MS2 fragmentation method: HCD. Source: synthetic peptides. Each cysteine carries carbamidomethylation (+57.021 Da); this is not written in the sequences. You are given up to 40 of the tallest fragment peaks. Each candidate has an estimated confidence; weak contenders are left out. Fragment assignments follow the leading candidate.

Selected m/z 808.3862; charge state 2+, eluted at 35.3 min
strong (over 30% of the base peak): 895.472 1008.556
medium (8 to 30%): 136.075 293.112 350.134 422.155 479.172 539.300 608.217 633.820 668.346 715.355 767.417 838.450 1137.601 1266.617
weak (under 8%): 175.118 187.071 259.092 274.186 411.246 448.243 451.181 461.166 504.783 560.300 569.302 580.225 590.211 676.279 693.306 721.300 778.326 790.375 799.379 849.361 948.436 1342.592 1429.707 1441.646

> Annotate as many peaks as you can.
175.12 y1 +R, 274.19 y2 +V, 411.25 y3 +H, 539.30 y4 +Q, 668.35 y5 +E, 767.42 y6 +V, 838.45 y7 +A, 895.47 y8 +G, 448.24 y8²⁺, 1008.56 y9 +L, 504.78 y9²⁺, 1137.60 y10 +E, 569.30 y10²⁺, 633.82 y11²⁺ +E, 1429.71 y12 +Y, 715.36 y12²⁺, 187.07 b2 +GE, 350.13 b3 +Y, 479.17 b4 +E, 608.22 b5 +E, 721.30 b6 +L, 778.33 b7 +G, 849.36 b8 +A, 948.44 b9 +V, 1342.59 b12 +EQH, 1441.65 b13 +V, 560.30 y10-H2O²⁺, 461.17 b4-H2O, 590.21 b5-H2O, 451.18 a4, 580.23 a5, 693.31 a6, 799.38 parent-H2O²⁺, 259.09 int EE, 293.11 int EY, 422.16 int EYE, 136.08 imm Y

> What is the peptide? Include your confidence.
GEYEELGAVEQHVR
Confidence: 0.99

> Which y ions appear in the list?
y1, y2, y3, y4, y5, y6, y7, y8, y9, y10, y11 and y12.

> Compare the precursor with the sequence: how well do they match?
A theoretical m/z of 808.3892 puts the error at -3.7 ppm.

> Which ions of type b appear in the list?
b2, b3, b4, b5, b6, b7, b8, b9, b12 and b13.